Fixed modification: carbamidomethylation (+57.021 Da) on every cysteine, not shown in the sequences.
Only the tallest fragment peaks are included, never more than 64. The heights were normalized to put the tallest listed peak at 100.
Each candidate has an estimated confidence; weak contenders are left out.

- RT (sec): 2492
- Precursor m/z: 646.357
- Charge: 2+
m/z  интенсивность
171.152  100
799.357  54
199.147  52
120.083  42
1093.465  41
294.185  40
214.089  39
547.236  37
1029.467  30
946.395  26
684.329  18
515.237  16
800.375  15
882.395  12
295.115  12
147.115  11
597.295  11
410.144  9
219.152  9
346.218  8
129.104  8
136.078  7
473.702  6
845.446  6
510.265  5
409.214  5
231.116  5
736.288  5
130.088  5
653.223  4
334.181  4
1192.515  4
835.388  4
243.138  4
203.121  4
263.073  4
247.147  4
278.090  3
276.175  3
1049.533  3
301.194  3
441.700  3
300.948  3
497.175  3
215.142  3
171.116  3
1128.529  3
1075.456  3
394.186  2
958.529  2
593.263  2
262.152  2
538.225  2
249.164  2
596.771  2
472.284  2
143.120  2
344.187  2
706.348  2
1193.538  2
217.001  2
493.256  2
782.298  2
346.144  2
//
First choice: VAYLGTNTPIDK
Chance of being right: 0.90
Modifications: none
Formula: C58H94N14O19
Calculated mass: 1290.6820 Da
Protein match: Anaerobic ribonucleoside-triphosphate reductase (nrdD, A0A291BWD3)
Location: 543-554
Organism: Brochothrix thermosphacta
Order taken from the database: V1-A2, G5-T6, N7-T8, P9-D11
Fragment annotation: 147.12 [y1] | 129.10 [y1-H2O] | 136.08 [Imm-Y] | 845.45 [y8] | 130.09 [y1-NH3] | 334.18 [b3] | 171.12 [b2] | 958.53 [y9] | 472.28 [y4] | 143.12 [a2] | 344.19 [y6++]
Probably mixed in: VVFM[+15.9949]DSSTDFK (2+, m/z 646.31): 199.15 [b2] | 294.19 [y2] | 346.22 [b3] | 409.21 [y3] | 493.26 [b4] | 510.27 [y4] | 597.30 [y5] | 684.33 [y6] | 799.36 [y7] | 946.40 [y8] | 1093.47 [y9]

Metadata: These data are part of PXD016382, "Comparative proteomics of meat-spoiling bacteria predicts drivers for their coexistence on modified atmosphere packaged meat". Recorded for this sample: material: bacterial cells; medium: meat simulation medium; time: exponential growth phase. Digestion: trypsin. The mass spectrometer used was Q Exactive HF-X, with HCD as the fragmentation method.